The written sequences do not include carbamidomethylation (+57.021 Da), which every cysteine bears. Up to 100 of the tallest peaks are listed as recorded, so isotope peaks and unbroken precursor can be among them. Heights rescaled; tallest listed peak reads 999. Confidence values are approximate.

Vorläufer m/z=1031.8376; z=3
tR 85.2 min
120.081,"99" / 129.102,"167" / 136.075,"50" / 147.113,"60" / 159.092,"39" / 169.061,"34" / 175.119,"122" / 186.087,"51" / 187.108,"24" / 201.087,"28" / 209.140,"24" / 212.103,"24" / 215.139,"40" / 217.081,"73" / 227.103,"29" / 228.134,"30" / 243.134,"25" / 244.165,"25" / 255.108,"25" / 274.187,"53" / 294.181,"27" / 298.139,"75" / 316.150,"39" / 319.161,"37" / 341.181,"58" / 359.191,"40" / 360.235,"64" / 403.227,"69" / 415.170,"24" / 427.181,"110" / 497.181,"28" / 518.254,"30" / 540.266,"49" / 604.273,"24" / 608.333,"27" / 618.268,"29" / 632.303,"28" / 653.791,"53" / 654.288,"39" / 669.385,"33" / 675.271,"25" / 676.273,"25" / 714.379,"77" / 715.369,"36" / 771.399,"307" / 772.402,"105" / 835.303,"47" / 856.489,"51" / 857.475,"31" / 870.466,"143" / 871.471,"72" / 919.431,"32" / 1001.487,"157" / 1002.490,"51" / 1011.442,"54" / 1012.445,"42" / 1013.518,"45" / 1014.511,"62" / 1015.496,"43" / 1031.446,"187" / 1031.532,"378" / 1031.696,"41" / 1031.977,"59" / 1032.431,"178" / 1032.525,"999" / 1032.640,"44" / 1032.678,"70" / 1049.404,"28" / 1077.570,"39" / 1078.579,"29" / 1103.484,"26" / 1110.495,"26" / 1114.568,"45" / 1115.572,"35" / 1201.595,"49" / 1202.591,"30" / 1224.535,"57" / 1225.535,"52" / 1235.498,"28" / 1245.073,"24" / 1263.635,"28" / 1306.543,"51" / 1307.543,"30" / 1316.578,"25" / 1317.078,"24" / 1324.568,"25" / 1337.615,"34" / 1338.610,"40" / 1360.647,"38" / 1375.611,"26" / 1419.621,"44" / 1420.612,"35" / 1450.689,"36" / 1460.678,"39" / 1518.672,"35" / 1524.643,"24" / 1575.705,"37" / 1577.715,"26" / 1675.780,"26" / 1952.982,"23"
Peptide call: SGLTLCKEGCEAIVDTGTSLMVGPVDEVR [90%]
Modified residues: only the fixed ones; Precursor error: +2.6 ppm; Explained intensity: 22%; Cleavages seen: 11 of 28; Source protein: Cathepsin D (CTSD, P07339); Position in protein: 281-309; Organism: Homo sapiens; Measured neutral mass: 3092.491 Da
Annotated peaks:
m/z 175.12: y1
m/z 274.19: y2
m/z 298.14: int. VDT-H2O
m/z 316.15: int. VDT
m/z 341.18: b4-H2O
m/z 359.19: b4
m/z 403.23: y3
m/z 518.25: y4
m/z 540.27: int. PVDEV
m/z 618.27: b11++
m/z 632.30: b6
m/z 653.79: b12++
m/z 654.29: b12++ M+1
m/z 714.38: y6
m/z 771.40: y7
m/z 772.40: y7 M+1
m/z 870.47: y8
m/z 871.47: y8 M+1
m/z 1337.62: b26-NH3++

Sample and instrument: The sample derives from Homo sapiens. Recorded for this sample: clinical group: histologically normal; time: fetal; material: liver; extract: basic reversed-phase peptide fractionation; method: basic reversed-phase fractionation, LTQ Orbitrap Elite; fraction: 16. The spectra were recorded with HCD fragmentation.